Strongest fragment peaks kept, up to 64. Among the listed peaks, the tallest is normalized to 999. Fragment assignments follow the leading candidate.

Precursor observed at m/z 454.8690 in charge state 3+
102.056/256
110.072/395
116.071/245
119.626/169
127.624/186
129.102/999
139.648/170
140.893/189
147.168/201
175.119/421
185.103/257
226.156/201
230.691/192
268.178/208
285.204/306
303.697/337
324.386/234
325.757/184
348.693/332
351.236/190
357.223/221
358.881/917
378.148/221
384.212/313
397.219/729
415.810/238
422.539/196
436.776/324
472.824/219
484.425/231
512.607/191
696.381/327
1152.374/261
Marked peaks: nothing assigned
Candidate peptides: unknown
Observed mass: 1361.585 Da

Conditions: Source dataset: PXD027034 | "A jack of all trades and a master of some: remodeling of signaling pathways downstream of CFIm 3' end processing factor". The material is from Homo sapiens. Conditions of this sample: material: cultured cells (cell line). Instrument: Q Exactive HF.